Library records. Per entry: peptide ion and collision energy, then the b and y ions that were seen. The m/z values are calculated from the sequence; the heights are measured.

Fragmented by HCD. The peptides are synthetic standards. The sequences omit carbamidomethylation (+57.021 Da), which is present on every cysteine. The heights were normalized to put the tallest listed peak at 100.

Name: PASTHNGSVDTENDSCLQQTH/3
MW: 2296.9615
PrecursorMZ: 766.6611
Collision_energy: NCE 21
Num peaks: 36
156.077 15 y1
257.124 22 y2
385.183 27 y3
393.682 5 y6^2
426.204 5 b9^2
437.198 13 y7^2
483.717 24 b10^2
494.236 4 b5
494.711 6 y8^2
513.242 36 y4
534.241 25 b11^2
551.733 26 y9^2
598.763 62 b12^2
626.326 37 y5
655.784 58 b13^2
666.778 16 y11^2
713.297 100 b14^2
724.291 6 y12^2
752.332 6 b8
756.813 35 b15^2
786.356 42 y6
836.829 27 b16^2
851.401 13 b9
873.388 57 y7
893.371 41 b17^2
957.400 56 b18^2
966.428 18 b10
988.415 39 y8
1021.429 26 b19^2
1021.927 24 y18^2
1067.475 12 b11
1071.953 19 b20^2
1102.458 49 y9
1196.518 22 b12
1231.501 14 y10
1332.548 6 y11

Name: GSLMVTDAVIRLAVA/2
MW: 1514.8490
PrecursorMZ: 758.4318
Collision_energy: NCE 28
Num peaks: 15
189.123 13 y2
389.185 40 b4
488.254 31 b5
529.346 30 y5
572.313 56 b11^2
628.855 66 b12^2
642.430 21 y6
664.374 74 b13^2
713.908 29 b14^2
741.498 21 y7
812.535 17 y8
927.562 24 y9
1028.610 100 y10
1127.678 33 y11
1143.619 16 b11

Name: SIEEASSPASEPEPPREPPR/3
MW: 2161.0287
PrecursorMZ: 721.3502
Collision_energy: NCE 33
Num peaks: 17
175.119 42 y1
201.123 64 b2
272.172 12 y2
330.166 15 b3
369.224 57 y3
424.741 26 y7^2
459.209 18 b4
537.788 39 y9^2
645.826 12 y11^2
681.344 10 y12^2
729.870 100 y13^2
773.386 23 y14^2
816.902 51 y15^2
848.474 21 y7
852.421 42 y16^2
916.942 25 y17^2
981.464 16 y18^2

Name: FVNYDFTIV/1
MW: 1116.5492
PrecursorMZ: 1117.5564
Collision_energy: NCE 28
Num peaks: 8
231.170 8 y2
247.144 28 b2
361.187 100 b3
524.250 25 b4
639.277 73 b5
786.346 29 b6
887.393 38 b7
1000.477 13 b8

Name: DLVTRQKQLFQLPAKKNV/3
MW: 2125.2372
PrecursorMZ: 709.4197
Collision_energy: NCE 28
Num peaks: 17
118.086 9 y1
229.118 32 b2
232.129 18 y2
360.224 22 y3
485.277 11 b8^2
541.819 20 b9^2
585.336 13 b5
656.409 100 y6
679.383 24 b11^2
735.925 22 b12^2
769.493 23 y7
841.489 20 b7
884.017 18 b15^2
897.552 16 y8
900.036 16 y15^2
948.065 25 b16^2
1044.620 12 y9

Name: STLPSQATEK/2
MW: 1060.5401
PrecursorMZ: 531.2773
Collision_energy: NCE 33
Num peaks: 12
147.113 3 y1
189.087 14 b2
276.155 1 y2
302.171 1 b3
377.203 5 y3
380.695 35 y7^2
437.237 5 y8^2
448.240 5 y4
576.299 4 y5
663.331 17 y6
760.384 100 y7
873.468 11 y8

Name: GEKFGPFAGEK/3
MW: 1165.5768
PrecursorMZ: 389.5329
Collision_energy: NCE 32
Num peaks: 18
147.113 66 y1
187.071 22 b2
202.611 2 y4^2
308.658 5 b6^2
315.166 8 b3
324.671 11 y6^2
333.177 70 y3
404.214 100 y4
462.235 6 b4
490.764 5 y9^2
519.256 67 b5
551.282 41 y5
616.309 5 b6
648.335 11 y6
705.357 21 y7
763.377 4 b7
834.414 1 b8
852.425 14 y8

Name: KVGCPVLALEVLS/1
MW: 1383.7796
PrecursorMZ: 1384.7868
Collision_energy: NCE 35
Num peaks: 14
219.134 2 y2
228.171 3 b2
285.192 3 b3
445.223 40 b4
542.276 8 b5
641.344 75 b6
754.428 97 b7
825.465 100 b8
938.549 79 b9
940.571 5 y9
1067.592 89 b10
1157.623 2 y11
1166.660 71 b11
1279.744 39 b12

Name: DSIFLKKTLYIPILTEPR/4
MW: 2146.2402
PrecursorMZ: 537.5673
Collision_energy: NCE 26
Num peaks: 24
175.119 2 y1
203.066 4 b2
251.635 9 y4^2
272.172 33 y2
308.177 14 y5^2
316.150 9 b3
401.214 16 y3
413.245 12 y7^2
441.595 3 b11^3
463.219 11 b4
473.946 6 b12^3
502.262 100 y4
576.303 7 b5
583.018 4 b15^3
605.348 9 b10^2
615.346 72 y5
661.890 70 b11^2
710.416 26 b12^2
728.430 5 y6
766.958 73 b13^2
823.500 8 b14^2
825.483 4 y7
874.024 1 b15^2
1322.772 2 b11

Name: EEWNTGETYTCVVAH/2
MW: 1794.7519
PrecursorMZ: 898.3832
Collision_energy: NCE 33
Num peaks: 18
156.077 100 y1
227.114 82 y2
259.092 53 b2
326.182 48 y3
425.251 20 y4
445.172 16 b3
559.215 9 b4
585.281 27 y5
660.262 7 b5
686.329 41 y6
846.326 2 b7
849.392 28 y7
947.374 2 b8
950.440 39 y8
1079.483 11 y9
1136.504 41 y10
1237.552 27 y11
1351.595 15 y12

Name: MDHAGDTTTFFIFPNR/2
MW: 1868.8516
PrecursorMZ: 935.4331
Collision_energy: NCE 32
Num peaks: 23
175.119 19 y1
384.134 68 b3
386.215 33 y3
455.171 21 b4
512.192 5 b5
533.283 31 y4
627.219 12 b6
646.367 12 y5
728.267 5 b7
793.436 17 y6
812.399 36 y14^2
869.913 5 y15^2
940.504 18 y7
1041.552 19 y8
1077.431 4 b10
1142.599 23 y9
1224.499 10 b11
1243.647 40 y10
1337.583 8 b12
1358.674 19 y11
1415.695 100 y12
1484.651 6 b13
1486.733 67 y13

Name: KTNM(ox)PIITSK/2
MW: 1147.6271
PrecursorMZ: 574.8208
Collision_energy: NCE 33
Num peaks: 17
147.113 86 y1
230.150 15 b2
234.145 100 y2
335.193 87 y3
351.186 11 b6^2
448.277 38 y4
458.252 11 b8^2
491.228 16 b4
561.361 8 y5
658.413 84 y6
701.365 35 b6
805.449 20 y7
814.449 36 b7
915.497 22 b8
919.492 27 y8
1002.529 12 b9
1020.539 38 y9

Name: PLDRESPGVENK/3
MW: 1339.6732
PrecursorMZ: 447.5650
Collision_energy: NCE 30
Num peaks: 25
147.113 19 y1
211.144 6 b2
245.137 2 y4^2
261.156 30 y2
306.161 4 b5^2
322.174 19 y6^2
326.171 2 b3
349.677 21 b6^2
390.198 8 y3
398.203 3 b7^2
426.714 20 b8^2
476.248 11 b9^2
489.267 5 y4
508.262 11 y9^2
540.770 9 b10^2
546.288 16 y5
565.775 60 y10^2
611.315 5 b5
622.318 100 y11^2
643.341 17 y6
698.347 23 b6
730.373 4 y7
852.421 29 b8
951.489 11 b9
1080.532 4 b10